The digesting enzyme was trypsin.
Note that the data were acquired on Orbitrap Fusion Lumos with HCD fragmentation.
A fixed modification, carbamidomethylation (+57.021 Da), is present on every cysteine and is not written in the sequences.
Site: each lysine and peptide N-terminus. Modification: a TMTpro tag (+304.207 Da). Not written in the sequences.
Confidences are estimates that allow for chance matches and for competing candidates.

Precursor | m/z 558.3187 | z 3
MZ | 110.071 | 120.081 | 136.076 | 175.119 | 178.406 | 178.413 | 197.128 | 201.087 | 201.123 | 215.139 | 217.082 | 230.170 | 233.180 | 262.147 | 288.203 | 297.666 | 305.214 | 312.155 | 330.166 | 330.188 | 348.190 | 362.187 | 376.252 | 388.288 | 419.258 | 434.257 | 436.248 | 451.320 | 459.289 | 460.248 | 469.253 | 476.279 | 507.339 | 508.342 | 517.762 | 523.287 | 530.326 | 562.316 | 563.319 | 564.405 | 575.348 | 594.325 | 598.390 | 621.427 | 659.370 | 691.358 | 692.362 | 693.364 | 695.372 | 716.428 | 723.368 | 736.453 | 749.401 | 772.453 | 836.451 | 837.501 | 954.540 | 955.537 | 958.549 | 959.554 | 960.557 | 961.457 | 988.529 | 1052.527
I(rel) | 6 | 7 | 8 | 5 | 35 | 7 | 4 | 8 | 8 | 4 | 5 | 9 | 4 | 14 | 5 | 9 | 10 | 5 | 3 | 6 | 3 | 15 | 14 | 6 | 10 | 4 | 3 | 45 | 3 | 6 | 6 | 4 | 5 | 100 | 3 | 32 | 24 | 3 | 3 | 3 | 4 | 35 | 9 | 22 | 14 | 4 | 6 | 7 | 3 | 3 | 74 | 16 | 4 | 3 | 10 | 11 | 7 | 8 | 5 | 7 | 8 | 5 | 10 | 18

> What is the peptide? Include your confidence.
AM[Oxidation]AELTDLGK (confidence 99%)

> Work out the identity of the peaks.
451.320 is y(1), 508.342 is y(2), 621.427 is y(3), 736.453 is y(4), 837.501 is y(5), 419.258 is y(5)^2+, 376.252 is b(1), 523.287 is b(2), 594.325 is b(3), 723.368 is b(4), 836.451 is b(5), 1052.527 is b(7), 459.289 is b(2)-64, 530.326 is b(3)-64, 659.370 is b(4)-64, 772.453 is b(5)-64, 988.529 is b(7)-64, 695.372 is a(4), 197.128 is int LT-18, 201.087 is int AE, 215.139 is int LT, 217.082 is int TD, 312.155 is int LTD-18, 330.166 is int LTD, 305.214 is tag ion

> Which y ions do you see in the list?
y1, y2, y3, y4 and y5.

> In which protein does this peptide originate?
Exportin-5 (XPO5, Q9HAV4), residues 1007 to 1016.

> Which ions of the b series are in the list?
b1, b2, b3, b4, b5 and b7.

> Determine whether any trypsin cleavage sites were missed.
No, none.